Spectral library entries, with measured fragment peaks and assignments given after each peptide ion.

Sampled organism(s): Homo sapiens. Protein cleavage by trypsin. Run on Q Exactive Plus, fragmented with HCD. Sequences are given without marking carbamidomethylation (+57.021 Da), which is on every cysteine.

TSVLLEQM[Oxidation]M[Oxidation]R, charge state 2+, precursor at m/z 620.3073
101.071 17 "Q immonium"
102.056 10 "E immonium"
110.072 64
116.071 10
120.081 46
129.102 100
130.087 32
136.076 59
141.102 10
143.118 10
145.097 10
147.113 42
157.134 7
158.092 7 "y1-NH3"
161.092 15 "a2"
169.133 10
171.076 24 "b2-H2O"
171.113 7
173.093 8
173.129 14
175.119 47 "y1"
183.113 7
183.149 11
185.164 18
187.108 10
189.087 37 "b2"
197.129 10
199.181 30
201.123 14
207.113 8
213.160 16
215.138 9
225.124 8
226.119 7
227.176 16
242.150 11
246.157 7
249.159 7
260.198 7
270.145 100 "b3-H2O"
288.156 49 "b3"
359.203 12
373.247 8 "a4"
401.239 12 "b4"
469.190 12 "y3"
469.250 8
529.308 20
533.252 29 "y4-CH4SO"
597.247 19 "y4"
598.301 20
603.278 16
644.288 8
662.293 55 "y5-CH4SO"
699.406 11
711.381 44
726.291 50 "y5"
775.377 59 "y6-CH4SO"
824.466 31
839.372 47 "y6"
884.487 9
888.460 43 "y7-CH4SO"
952.465 25 "y7"
953.452 9
1006.476 7
Reliability: 0.99

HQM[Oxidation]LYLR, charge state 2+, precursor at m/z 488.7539
101.071 2 "Q immonium"
110.072 100 "H immonium"
112.087 3 "R-NH3 immonium"
120.081 35
129.103 30
130.087 15
136.076 18 "Y immonium"
138.066 4
147.113 25
155.093 20
157.134 15
158.093 4 "y1-NH3"
175.119 25 "y1"
185.128 6
215.139 3
221.105 3
228.171 3
229.130 3
233.165 15
241.130 3
246.181 20
248.114 4 "b2-H2O"
249.099 13 "b2-NH3"
258.924 3
259.075 2
261.123 6
261.159 3
266.125 18 "b2"
271.176 4 "y2-NH3"
275.208 3
288.202 6 "y2"
331.152 3
373.209 3
379.221 4
411.219 3
421.718 3
434.238 2 "y3-NH3"
439.238 16
451.266 6 "y3"
456.756 19 "precursor-CH4SO 2+"
470.237 4
470.300 2
471.234 5
518.309 2
526.244 3 "b4"
560.341 3
564.351 8 "y4"
583.318 3
587.311 2
620.364 2
647.388 40 "y5-CH4SO"
658.407 5
689.307 3 "b5"
711.387 7 "y5"
715.410 16
723.402 3
730.389 31
757.438 3
758.425 5
775.446 42 "y6-CH4SO"
794.441 9
828.493 3
829.475 3
839.442 8 "y6"
Reliability: 0.99

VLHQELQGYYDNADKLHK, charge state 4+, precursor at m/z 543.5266
101.071 29 "Q immonium"
102.055 14 "E immonium"
110.072 59 "H immonium"
120.081 41
129.066 9
129.102 86 "y1-H2O"
130.086 29 "y1-NH3"
136.076 100 "Y immonium"
143.118 15
147.113 42 "y1"
156.077 6
157.133 8
159.076 7
171.113 6
175.119 27
183.150 8
185.165 11 "a2"
187.144 18
193.098 18
195.089 9
197.128 12
199.180 13
201.123 8
212.103 11
215.139 9
216.098 6
216.135 6
226.118 6
227.102 8
233.165 7
234.145 18
251.150 13
261.160 11
266.124 6
266.161 12 "y2-H2O"
272.172 8
279.097 6
283.143 16
284.172 14 "y2"
299.139 6
346.708 7
350.218 12 "b3"
452.254 7
461.250 6 "b4-NH3"
462.250 7
473.208 6
478.277 10 "b4"
508.249 11 "internal-LHQE"
511.745 7
552.277 12 "y9 2+"
566.306 15
590.290 6 "b5-NH3"
607.319 28 "b5"
625.304 8 "y10-NH3 2+"
653.295 10
662.319 10 "y11 2+"
695.348 11
717.836 7 "y12-NH3 2+"
720.408 9 "b6"
746.394 6
825.464 10 "y7"
893.456 11
910.431 6
940.487 11 "y8"
Reliability: 0.99

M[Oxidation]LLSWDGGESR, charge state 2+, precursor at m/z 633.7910
101.071 8
102.055 17 "E immonium"
103.055 5
110.072 30
115.087 6
120.081 100
129.102 36
130.087 11
136.076 25
141.102 11
143.118 5
147.113 18
155.082 4
158.092 4 "y1-NH3"
159.092 7 "W immonium"
169.097 8
169.134 24
171.113 5
173.129 8
175.119 20 "y1"
183.113 6
183.149 6
185.092 8
187.144 8
197.128 15 "b2-CH4SO"
199.181 8
200.139 6
201.124 9
213.087 20
215.138 4
228.135 5
233.132 62 "a2"
244.165 6
245.076 8
253.166 9
261.127 35 "b2"
262.152 16 "y2"
270.193 6
282.181 7
310.212 16 "b3-CH4SO"
326.170 6
355.665 4
374.211 31 "b3"
417.262 7
505.236 45 "y5"
557.361 5
569.773 6
585.354 9
620.261 22 "y6"
630.341 4
643.818 9
666.332 5
667.311 4
675.814 10
714.400 7
727.394 12
803.388 5
806.341 23 "y7"
829.421 31
893.374 61 "y8"
930.467 8
958.462 25
1006.458 38 "y9"
1129.525 7
Reliability: 0.99

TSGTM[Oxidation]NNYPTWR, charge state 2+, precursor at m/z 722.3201
101.071 6
110.072 13
116.071 4
120.081 6
129.102 16
130.087 6
136.076 13 "Y immonium"
138.055 3
143.082 4
147.113 8
158.092 4 "y1-NH3"
159.091 3 "W immonium"
161.092 12 "a2"
167.081 3
168.065 3
175.119 26 "y1"
183.055 4
185.165 8
189.088 11 "b2"
198.088 3
199.181 5
200.104 3
201.123 4
213.160 16
214.054 3
226.119 3
228.098 7 "b3-H2O"
228.134 5
246.110 3 "b3"
262.085 6 "internal-M[Oxidation]N"
310.176 12
326.244 6
329.146 5 "b4-H2O"
344.172 3 "y2-NH3"
357.177 3
361.198 10 "y2"
395.264 4
397.209 19
413.277 4
445.245 5
462.245 11 "y3"
476.180 3 "b5-H2O"
510.292 17
541.289 5 "y4-H2O"
542.274 9 "y4-NH3"
558.331 4
559.299 100 "y4"
619.275 4 "y10-H2O 2+"
681.442 4
786.299 3
819.372 5 "y6-NH3"
836.406 19 "y6"
837.399 7
877.389 8
924.446 3
933.408 7
950.448 26 "y7"
962.426 3
976.466 7
1033.481 14 "y8-CH4SO"
1089.558 3
1097.478 6 "y8"
1191.551 6 "y10-CH4SO"
1255.536 3 "y10"
Reliability: 0.99

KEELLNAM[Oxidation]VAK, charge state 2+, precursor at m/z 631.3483
101.072 8
101.108 6 "a1"
102.056 5 "E immonium"
110.072 23
120.081 11
126.055 9
129.066 4
129.102 100 "y1-H2O"
130.087 17 "y1-NH3"
136.076 29
138.055 8
143.118 7
147.113 27 "y1"
158.093 5
171.113 5
173.128 5
175.119 13
187.144 7
199.181 5
201.124 8 "y2-NH3"
207.081 5
207.112 4
212.103 5
218.150 14 "y2"
226.119 5
228.134 4
235.075 17
240.134 15 "b2-H2O"
241.118 4 "b2-NH3"
244.166 6
258.145 8 "b2"
270.145 6
272.171 5
317.218 6 "y3"
333.123 4 "internal-NAM[Oxidation]"
334.143 17
341.218 9 "internal-LLN"
369.178 4 "b3-H2O"
389.181 4
464.251 4 "y4"
472.280 4 "a4"
500.273 4 "b4"
517.262 17
558.324 6
585.342 7
588.297 10
599.350 13 "precursor-CH4SO 2+"
613.356 7 "b5"
649.331 8 "y6"
698.431 7
699.325 8
716.359 7
762.421 10 "y7"
798.443 7 "b7"
811.497 5
815.426 15
875.493 5 "y8"
928.506 11
940.548 13 "y9-CH4SO"
945.483 7 "b8"
1004.548 9 "y9"
1005.536 4
1069.587 9 "y10-CH4SO"
1133.577 6 "y10"
Reliability: 0.99